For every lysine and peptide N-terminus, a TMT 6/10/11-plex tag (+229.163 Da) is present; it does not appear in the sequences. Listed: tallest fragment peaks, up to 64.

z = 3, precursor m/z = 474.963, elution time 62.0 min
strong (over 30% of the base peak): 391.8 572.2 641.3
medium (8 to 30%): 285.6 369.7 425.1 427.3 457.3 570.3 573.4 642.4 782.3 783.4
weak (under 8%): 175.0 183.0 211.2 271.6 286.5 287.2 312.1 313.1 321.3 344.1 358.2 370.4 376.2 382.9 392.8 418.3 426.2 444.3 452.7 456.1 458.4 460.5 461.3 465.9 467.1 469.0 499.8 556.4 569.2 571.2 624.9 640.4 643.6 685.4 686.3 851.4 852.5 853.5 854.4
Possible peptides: {"NLIAPIFLHR": "99%"}
Elemental formula: C65[13C]4H112N17[15N]O14
Explained intensity: 84%
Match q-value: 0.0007
Protein: Polycomb protein SUZ12 (SUZ12, Q15022)
Protein's organism: Homo sapiens
Neutral mass: 1421.867 Da
Order not shown by the fragments: none
Peak labels:
m/z 175.0: y1
m/z 312.1: y2
m/z 344.1: b1
m/z 369.7: b5++
m/z 391.8: y6++
m/z 425.1: y3
m/z 427.3: y7++
m/z 457.3: b2
m/z 458.4: b2 isotope
m/z 499.8: b7++
m/z 570.3: b3
m/z 571.2: b3 isotope
m/z 572.2: y4
m/z 573.4: y4 isotope
m/z 624.9: b9++
m/z 641.3: b4
m/z 642.4: b4 isotope
m/z 685.4: y5
m/z 686.3: y5 isotope
m/z 782.3: y6
m/z 783.4: y6 isotope
m/z 851.4: b6
m/z 852.5: b6 isotope
m/z 853.5: y7
m/z 854.4: y7 isotope

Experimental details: The sample comes from Homo sapiens. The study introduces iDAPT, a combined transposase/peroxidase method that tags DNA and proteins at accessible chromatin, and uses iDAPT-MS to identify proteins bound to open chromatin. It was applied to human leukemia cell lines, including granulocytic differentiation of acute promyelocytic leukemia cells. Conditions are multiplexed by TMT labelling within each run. Biotin-labelled nuclear lysates enriched on streptavidin beads, on-bead LysC/trypsin digestion, TMT labelling, pooling, basic reversed-phase fractionation into 24 fractions; nanoLC on Accucore C18, Orbitrap Fusion with SPS-MS3 TMT quantification. Experimental condition: material: nuclear lysate; extract: streptavidin enrichment of biotin-tagged chromatin proteins. Digestion of the proteins employed trypsin. Acquired on LTQ Orbitrap with CID. MS2 resolution: low (0.5 m/z tolerance).